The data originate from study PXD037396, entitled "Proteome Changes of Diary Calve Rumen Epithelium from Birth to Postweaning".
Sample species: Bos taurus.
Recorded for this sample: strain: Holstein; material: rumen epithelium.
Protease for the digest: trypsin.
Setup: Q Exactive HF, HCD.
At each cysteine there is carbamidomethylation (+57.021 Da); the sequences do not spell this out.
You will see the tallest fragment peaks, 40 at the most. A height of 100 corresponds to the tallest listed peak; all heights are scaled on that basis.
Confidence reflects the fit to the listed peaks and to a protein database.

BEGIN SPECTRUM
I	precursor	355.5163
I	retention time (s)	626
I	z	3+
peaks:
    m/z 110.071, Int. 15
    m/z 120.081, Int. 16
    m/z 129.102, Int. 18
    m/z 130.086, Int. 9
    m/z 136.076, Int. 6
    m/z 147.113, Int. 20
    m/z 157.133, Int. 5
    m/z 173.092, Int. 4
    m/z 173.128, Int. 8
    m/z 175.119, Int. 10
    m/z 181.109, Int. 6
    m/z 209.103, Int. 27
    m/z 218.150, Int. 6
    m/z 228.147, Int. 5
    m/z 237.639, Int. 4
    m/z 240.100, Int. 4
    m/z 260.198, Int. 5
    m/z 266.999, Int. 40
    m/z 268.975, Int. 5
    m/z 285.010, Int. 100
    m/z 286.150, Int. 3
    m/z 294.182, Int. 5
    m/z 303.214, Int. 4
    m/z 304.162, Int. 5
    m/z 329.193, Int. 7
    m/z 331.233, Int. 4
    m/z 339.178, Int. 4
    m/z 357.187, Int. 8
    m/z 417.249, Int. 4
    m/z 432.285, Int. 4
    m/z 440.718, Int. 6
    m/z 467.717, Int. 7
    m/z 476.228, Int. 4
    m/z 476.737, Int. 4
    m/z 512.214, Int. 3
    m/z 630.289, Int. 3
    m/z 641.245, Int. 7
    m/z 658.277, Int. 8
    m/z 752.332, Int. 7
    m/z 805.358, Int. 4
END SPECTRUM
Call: VWDQEFLK
Confidence: favoured, 75%
Also possible: SPDEAYAIAK (outside chance, 10%)
The fragments do not clearly separate these candidates.
Precursor neutral mass: 1063.527 Da
Identified fragments, taking the likeliest candidate: 120.081 [imm F]; 129.102 [y1-H2O]; 130.086 [y1-NH3]; 147.113 [y1]; 260.198 [y2]; 286.150 [b2]; 512.214 [b4-NH3]; 630.289 [a5]; 641.245 [b5-NH3]; 658.277 [b5]; 805.358 [b6]